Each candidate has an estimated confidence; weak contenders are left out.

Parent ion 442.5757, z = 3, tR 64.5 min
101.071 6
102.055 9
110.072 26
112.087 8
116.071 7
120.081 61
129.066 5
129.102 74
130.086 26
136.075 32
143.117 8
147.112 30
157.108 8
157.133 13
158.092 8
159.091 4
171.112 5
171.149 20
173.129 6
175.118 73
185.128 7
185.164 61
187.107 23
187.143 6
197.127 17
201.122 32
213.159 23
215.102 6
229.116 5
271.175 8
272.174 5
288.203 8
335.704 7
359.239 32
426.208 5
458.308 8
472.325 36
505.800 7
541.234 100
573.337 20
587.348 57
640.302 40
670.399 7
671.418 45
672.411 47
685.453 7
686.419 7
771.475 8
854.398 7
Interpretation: RPGDDVVDIALR, very strong
Error: -3.5 ppm
Explained intensity: 37%
Cleavages seen: 8 of 11
Measured neutral mass: 1324.705 Da
Order not fixed by the main ion series: R1-D4
Assigned peaks:
- immonium R-NH3, 112.087
- y1-H2O, 157.108
- y1-NH3, 158.092
- y1, 175.118
- y2-NH3, 271.175
- y2, 288.203
- y3, 359.239
- b4, 426.208
- y4, 472.325
- b5, 541.234
- y5, 587.348
- b6, 640.302
- y6, 686.419
- b8, 854.398

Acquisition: Digestion: trypsin. Mass spectrometer: Q Exactive.